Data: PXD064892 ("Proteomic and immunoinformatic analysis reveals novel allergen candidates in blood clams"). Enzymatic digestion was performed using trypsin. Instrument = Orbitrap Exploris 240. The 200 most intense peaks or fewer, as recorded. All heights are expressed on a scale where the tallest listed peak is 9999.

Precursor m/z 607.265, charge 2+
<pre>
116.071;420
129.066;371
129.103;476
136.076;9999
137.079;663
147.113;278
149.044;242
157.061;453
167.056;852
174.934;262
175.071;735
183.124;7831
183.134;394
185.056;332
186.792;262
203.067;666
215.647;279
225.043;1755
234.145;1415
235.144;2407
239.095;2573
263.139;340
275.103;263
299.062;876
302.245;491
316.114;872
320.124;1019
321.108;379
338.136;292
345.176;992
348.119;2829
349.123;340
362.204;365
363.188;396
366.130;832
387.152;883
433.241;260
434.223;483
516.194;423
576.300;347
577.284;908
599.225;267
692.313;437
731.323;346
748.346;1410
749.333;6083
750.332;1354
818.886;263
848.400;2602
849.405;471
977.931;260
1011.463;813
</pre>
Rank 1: DSYVGEEAQ[Deamidated]SK (0.95)
Mods: deamidation on Q9 | Molecular formula: C50H76N12O23 | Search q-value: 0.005 | Neutral mass: 1212.515 Da | Stretches of unproven order: D1-S2
Assignments:
* 129.103 = y1-H2O
* 136.076 = Imm-Y
* 137.079 = Imm-Y M+1
* 147.113 = y1
* 175.071 = a2
* 185.056 = b2-H2O
* 203.067 = b2
* 234.145 = y2
* 235.144 = internal-YV-CO
* 263.139 = internal-YV
* 316.114 = internal-GEE
* 338.136 = a3
* 345.176 = y3-H2O
* 348.119 = b3-H2O
* 349.123 = b3-H2O M+1
* 363.188 = y3
* 366.130 = b3
* 387.152 = internal-GEEA
* 434.223 = y4
* 692.313 = y6
* 731.323 = y7-H2O
* 749.333 = y7
* 750.332 = y7 M+1
* 848.400 = y8
* 849.405 = y8 M+1
* 1011.463 = y9